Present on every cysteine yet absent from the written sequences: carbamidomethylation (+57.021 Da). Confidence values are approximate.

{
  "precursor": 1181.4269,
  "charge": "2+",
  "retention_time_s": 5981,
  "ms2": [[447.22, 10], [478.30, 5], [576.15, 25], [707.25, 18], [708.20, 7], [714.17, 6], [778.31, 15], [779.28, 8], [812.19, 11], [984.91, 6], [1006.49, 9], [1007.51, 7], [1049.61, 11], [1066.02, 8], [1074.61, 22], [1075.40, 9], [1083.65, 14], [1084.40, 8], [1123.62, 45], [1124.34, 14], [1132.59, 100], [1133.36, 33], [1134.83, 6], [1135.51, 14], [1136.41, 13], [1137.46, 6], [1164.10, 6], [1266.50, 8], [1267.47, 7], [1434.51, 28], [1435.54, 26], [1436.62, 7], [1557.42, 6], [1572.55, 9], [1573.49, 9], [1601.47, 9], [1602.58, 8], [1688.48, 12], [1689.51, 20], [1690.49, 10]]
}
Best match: S(+79.97)PES(+79.97)LSS(+79.97)PAMEDLAMEWGGK
Conf.: tentative
Close rivals: S(+79.97)PESLS(+79.97)S(+79.97)PAMEDLAMEWGGK (tentative); S(+79.97)PES(+79.97)LS(+79.97)SPAMEDLAMEWGGK (doubtful)
Taxon: Mus musculus
Explained peaks (best match):
447.22	y4
576.15	y5 or b5-H3PO4
707.25	y6
708.20	y6 13C
778.31	y7
779.28	y7 13C
984.91	y17^2+
1006.49	y9
1007.51	y9 13C
1049.61	y18^2+
1132.59	p-H3PO4^2+
1135.51	y10
1136.41	y10 13C
1266.50	y11
1267.47	y11 13C
1434.51	y13
1435.54	y13 13C
1557.42	b14-H3PO4
1601.47	y14
1602.58	y14 13C
1688.48	y15 or b15-H3PO4

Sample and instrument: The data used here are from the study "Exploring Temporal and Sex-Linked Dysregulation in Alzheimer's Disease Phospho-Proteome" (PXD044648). The analysed material came from Mus musculus. Sample conditions: material: hippocampus; time: 9 months of age; extract: TiO2-enriched phosphopeptides. The proteins underwent trypsin digestion. Setup: LTQ Orbitrap Elite, CID. The fragment scans are low resolution (about ±0.5 m/z).